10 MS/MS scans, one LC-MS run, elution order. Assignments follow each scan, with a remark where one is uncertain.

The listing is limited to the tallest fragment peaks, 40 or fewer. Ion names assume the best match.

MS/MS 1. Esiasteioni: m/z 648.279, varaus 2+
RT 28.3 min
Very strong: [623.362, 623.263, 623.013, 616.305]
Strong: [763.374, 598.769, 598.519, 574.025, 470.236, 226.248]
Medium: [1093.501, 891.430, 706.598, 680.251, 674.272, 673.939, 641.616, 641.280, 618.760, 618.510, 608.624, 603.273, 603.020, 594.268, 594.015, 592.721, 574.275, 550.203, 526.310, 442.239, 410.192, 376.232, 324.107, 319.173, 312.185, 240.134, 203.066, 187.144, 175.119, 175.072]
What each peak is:
ion	m/z
y1 +R	175.119
y3 +SG	319.173
y6 +PAE	616.305
y7 +F	763.374
y8 +Q	891.430
b2 +DS	203.066
b6	680.251
a2	175.072
Suggested sequence: DSN[+0.9840]SQFPAESGR (confidence 0.98)
Intensity explained: 21%; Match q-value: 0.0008; Residues the ladder does not order: D1-S2, N3-S4, P7-E9, S10-G11

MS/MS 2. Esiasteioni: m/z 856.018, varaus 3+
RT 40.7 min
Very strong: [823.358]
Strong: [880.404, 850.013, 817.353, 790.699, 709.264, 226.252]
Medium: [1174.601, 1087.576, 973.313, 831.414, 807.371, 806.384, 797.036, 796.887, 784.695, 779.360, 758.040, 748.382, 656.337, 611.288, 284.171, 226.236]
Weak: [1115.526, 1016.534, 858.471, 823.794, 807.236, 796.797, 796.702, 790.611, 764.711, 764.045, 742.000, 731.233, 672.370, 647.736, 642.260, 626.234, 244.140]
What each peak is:
ion	m/z
y2 +HK	284.171
y6	672.370
y8 +SV	858.471
y10 +SA	1016.534
y11 +A	1087.576
y12 +S	1174.601
y13^2 +H	656.337
y15^2 +PS	748.382
y17^2 +PS[+79.9663]	880.404
b2 +SR	244.140
b5 +S[+79.9663]SQ	626.234
b6 +T[+79.9663]	807.236
y17-H3PO4^2	831.414
b6-H3PO4	709.264
b8-H3PO4	973.313
b11-H3PO4^2	647.736
b12-H2O^2	731.233
precursor-H3PO4^3	823.358
precursor-H2O^3	850.013
Suggested sequence: SRS[+79.9663]SQT[+79.9663]PS[+79.9663]PSHSASASVTSSLHK (confidence 0.45) / SRSS[+79.9663]QT[+79.9663]PS[+79.9663]PSHSASASVTSSLHK (confidence 0.30) / S[+79.9663]RSSQT[+79.9663]PS[+79.9663]PSHSASASVTSSLHK (confidence 0.10) / SRS[+79.9663]S[+79.9663]QTPS[+79.9663]PSHSASASVTSSLHK (confidence 0.10)
Too few site-determining ions to place the modification firmly.

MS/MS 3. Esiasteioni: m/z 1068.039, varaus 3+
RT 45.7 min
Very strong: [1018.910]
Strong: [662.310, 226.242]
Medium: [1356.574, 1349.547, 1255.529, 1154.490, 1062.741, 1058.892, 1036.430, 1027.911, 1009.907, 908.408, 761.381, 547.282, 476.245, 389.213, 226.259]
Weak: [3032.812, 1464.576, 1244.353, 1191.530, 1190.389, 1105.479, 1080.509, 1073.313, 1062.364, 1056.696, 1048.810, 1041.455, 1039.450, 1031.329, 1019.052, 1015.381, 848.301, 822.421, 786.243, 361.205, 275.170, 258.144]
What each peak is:
ion	m/z
y2 +QK	275.170
y3 +N	389.213
y4 +S	476.245
y5 +A	547.282
y6 +D	662.310
y7 +V	761.381
y8 +M[+15.9949]	908.408
y9 +M	1039.450
y10 +D	1154.490
y11 +T	1255.529
y12 +T	1356.574
b11	1244.353
y2-NH3	258.144
y11-CH4SO	1191.530
b10-H3PO4	1031.329
precursor-NH3^3	1062.364
Suggested sequence: VS[+79.9663]N[+0.9840]GDDEESDDEDDDQTTDMM[+15.9949]VDASNQK (confidence 0.90)
Intensity explained: 28%; Residues the ladder does not order: V1-D11, E12-Q16, Q27-K28

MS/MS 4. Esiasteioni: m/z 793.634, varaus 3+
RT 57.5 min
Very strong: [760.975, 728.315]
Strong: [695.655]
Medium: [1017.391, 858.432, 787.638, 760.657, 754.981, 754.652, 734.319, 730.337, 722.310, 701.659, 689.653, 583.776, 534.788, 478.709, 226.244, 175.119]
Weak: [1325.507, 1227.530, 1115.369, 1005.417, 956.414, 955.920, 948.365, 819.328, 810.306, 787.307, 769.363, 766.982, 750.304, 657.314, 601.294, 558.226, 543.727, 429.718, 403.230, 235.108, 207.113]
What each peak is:
ion	m/z
y1 +R	175.119
y3 +LD	403.230
y7	956.414
y7^2	478.709
y9^2 +PI	583.776
b6	750.304
y5-H3PO4	601.294
y6-H3PO4	730.337
y6-H2O	810.306
y7-H3PO4	858.432
y7-H3PO4^2	429.718
y9-H3PO4^2	534.788
b7-H3PO4	819.328
b8-H3PO4	948.365
b9-H3PO4	1115.369
b11-H3PO4	1325.507
a2	235.108
a6	722.310
precursor-H3PO4^3	760.975
Suggested sequence: DFSREDS[+79.9663]ES[+79.9663]PIKEES[+79.9663]LDR (confidence 0.95)
Intensity explained: 50%; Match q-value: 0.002; Residues the ladder does not order: D1-D6, S7-S9, P10-I11, K12-S15, L16-D17

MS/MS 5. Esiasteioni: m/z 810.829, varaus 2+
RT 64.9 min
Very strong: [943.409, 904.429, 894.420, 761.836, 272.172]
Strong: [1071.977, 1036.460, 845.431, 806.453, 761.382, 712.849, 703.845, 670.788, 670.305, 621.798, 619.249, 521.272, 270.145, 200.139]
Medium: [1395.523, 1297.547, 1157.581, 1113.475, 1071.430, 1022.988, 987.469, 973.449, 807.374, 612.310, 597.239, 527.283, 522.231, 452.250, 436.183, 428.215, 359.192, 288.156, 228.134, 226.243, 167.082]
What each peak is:
ion	m/z
y2 +PR	272.172
y5 +ASS[+79.9663]	597.239
y7 +PL	807.374
y8 +P	904.429
y9 +S[+79.9663]	1071.430
y12^2 +PTA	670.788
y8-H3PO4	806.453
y9-H3PO4	973.449
y12-H3PO4^2	621.798
b5-H3PO4	452.250
b6-H3PO4	619.249
precursor-H3PO4^2	761.836
internal PTA	270.145
Suggested sequence: IS[+79.9663]PTAS[+79.9663]PPLASS[+79.9663]PR (confidence 0.85) / something else (confidence 0.15)
Intensity explained: 43%; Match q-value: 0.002; Residues the ladder does not order: I1-S2, P3-A5, P8-L9, A10-S12, P13-R14

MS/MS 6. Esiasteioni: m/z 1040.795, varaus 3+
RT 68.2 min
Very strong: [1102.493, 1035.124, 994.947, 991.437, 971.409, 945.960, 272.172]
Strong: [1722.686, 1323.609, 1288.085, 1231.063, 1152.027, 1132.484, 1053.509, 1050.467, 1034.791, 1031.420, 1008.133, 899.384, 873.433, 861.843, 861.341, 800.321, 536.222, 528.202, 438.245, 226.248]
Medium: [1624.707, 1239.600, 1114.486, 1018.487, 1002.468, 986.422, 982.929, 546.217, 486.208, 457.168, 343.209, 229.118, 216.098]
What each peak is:
ion	m/z
y2 +PR	272.172
y4 +PS[+79.9663]	536.222
y8	971.409
y8^2	486.208
y18^2	994.947
y20^2 +SQ	1102.493
y21^2 +V	1152.027
y23^2 +GT	1231.063
y24^2 +N	1288.085
y25^2 +A	1323.609
b7	546.217
b13	1132.484
y4-H3PO4	438.245
y8-H3PO4	873.433
y18-H3PO4^2	945.960
y19-NH3^2	1050.467
y20-H3PO4^2	1053.509
b6-H2O	457.168
b7-H2O	528.202
b10-H2O	800.321
b11-H2O	899.384
b12-H2O	986.422
b13-H2O	1114.486
a3	216.098
precursor-H3PO4^3	1008.133
precursor-H2O^3	1034.791
precursor-NH3^3	1035.124
Suggested sequence: N[+0.9840]GASGSANGTVSQPSAQGSFTELPSHNPS[+79.9663]PR (confidence 0.90)
Intensity explained: 76%; Residues the ladder does not order: N1-S6, G9-T10, S12-Q13, P14-L23, P24-N27, P28-S29, P30-R31

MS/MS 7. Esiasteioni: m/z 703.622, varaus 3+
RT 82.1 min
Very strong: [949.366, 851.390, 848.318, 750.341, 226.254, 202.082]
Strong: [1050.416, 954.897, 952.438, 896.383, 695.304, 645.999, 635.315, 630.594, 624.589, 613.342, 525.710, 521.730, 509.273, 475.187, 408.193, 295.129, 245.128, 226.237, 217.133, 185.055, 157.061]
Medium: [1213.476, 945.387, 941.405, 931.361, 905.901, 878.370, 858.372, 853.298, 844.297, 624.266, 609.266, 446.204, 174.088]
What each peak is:
ion	m/z
y5	509.273
y8 +N[+0.9840]GS[+79.9663]	848.318
y9 +T	949.366
y9^2	475.187
y10 +T	1050.416
y10^2	525.710
y11 +Y	1213.476
b2 +SN	202.082
b4 +PF	446.204
b5 +Y	609.266
b8 +SEA	896.383
y7-H3PO4	635.315
y8-H3PO4	750.341
y9-H3PO4	851.390
y9-H2O	931.361
y10-H3PO4	952.438
y17-H2O^2	945.387
b2-NH3	185.055
b8-H2O	878.370
a2	174.088
internal PF-CO	217.133
internal PF	245.128
internal PFY	408.193
internal PFYSE	624.266
internal PFYSEA	695.304
Suggested sequence: SNPFYSEAYTTN[+0.9840]GS[+79.9663]GTGFK (confidence 0.85) / something else (confidence 0.15)
Intensity explained: 71%; Residues the ladder does not order: S1-N2, P3-F4, S6-A8, N12-S14, G15-K19

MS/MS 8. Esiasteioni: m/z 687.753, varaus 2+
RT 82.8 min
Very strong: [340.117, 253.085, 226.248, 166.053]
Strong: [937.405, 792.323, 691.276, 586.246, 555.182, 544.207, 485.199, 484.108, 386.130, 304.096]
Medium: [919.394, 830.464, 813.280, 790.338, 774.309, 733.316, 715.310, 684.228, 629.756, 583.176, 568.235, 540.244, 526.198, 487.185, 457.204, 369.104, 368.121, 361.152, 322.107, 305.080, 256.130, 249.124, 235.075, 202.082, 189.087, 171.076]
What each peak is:
ion	m/z
y1 +M[+15.9949]	166.053
y2 +S	253.085
y3 +S	340.117
y4 +F	487.185
y5 +G	544.207
y6 +F	691.276
y7 +T	792.323
b2 +SN	202.082
b4 +S[+79.9663]D	484.108
b5 +V	583.176
b6 +T	684.228
y2-CH4SO	189.087
y2-H2O	235.075
y3-H2O	322.107
y5-H2O	526.198
y7-H2O	774.309
b4-H3PO4	386.130
b5-H3PO4	485.199
b6-H3PO4	586.246
b7-H3PO4	733.316
b7-H2O	813.280
b8-H3PO4	790.338
b9-H3PO4	937.405
a5	555.182
internal TF	249.124
Suggested sequence: SNS[+79.9663]DVTFGFSSM[+15.9949] (confidence 0.98)
Intensity explained: 76%; Residues the ladder does not order: S1-N2, S3-D4

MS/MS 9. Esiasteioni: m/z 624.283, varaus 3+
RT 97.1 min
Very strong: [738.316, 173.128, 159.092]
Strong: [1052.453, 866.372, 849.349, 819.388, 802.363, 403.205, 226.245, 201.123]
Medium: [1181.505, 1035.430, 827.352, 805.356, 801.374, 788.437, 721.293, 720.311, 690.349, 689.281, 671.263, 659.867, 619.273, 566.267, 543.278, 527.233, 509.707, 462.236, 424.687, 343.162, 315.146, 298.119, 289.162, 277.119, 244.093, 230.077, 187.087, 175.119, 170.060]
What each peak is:
ion	m/z
y1 +R	175.119
y2 +N	289.162
y3 +N	403.205
y4 +Y	566.267
y6 +DG	738.316
y7 +Q	866.372
y8 +W	1052.453
y9 +E	1181.505
b2 +SL	201.123
b5 +LDN	543.278
b6 +F	690.349
b7 +E	819.388
y6-H2O	720.311
y6-NH3	721.293
y7-NH3	849.349
y7-H2O^2	424.687
y8-NH3	1035.430
y13-NH3^2	827.352
b7-H2O	801.374
b7-NH3	802.363
a2	173.128
internal DN	230.077
internal QD	244.093
internal FE	277.119
internal WQ	315.146
internal LDN	343.162
imm. W	159.092
Suggested sequence: SLLDNFEWQDGYNNR (confidence 0.99)
Intensity explained: 80%; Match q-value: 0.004; Residues the ladder does not order: S1-L2, L3-N5, D10-G11

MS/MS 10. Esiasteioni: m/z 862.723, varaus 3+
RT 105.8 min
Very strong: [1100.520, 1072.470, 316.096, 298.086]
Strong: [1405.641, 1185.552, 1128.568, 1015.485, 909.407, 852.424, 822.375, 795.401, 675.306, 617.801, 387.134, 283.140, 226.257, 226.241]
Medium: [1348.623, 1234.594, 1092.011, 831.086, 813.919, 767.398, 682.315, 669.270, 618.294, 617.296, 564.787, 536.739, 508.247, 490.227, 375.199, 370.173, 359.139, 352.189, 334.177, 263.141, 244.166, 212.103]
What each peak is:
ion	m/z
y3 +NNK	375.199
y4 +D	490.227
y6 +GQ	675.306
y7 +F	822.375
y8 +S	909.407
y9 +Y	1072.470
y9^2	536.739
y10 +I	1185.552
y11 +Y	1348.623
y12 +G	1405.641
y22^2	1100.520
b3 +C[+39.9949]TA	316.096
b4 +A	387.134
b8	669.270
y22-NH3^2	1092.011
b3-H2O	298.086
a4	359.139
internal PGG	212.103
internal APGG	283.140
internal LGY	334.177
internal PGGAS	370.173
Suggested sequence: C[+39.9949]TAAPGGASSGPALGYIYSFGQDNNK (confidence 0.70) / something else (confidence 0.30)

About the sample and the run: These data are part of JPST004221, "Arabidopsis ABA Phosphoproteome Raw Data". Organism(s): Arabidopsis thaliana. Conditions of this sample: strain: Col-0; genotype: wild type; material: root; treatment: abscisic acid (ABA); dose: 50 µM; time: 0 min; extract: phosphopeptide enrichment (HAMMOC). The proteins had been digested by trypsin. The peptide ions were fragmented by HCD; the mass spectrometer was Q Exactive.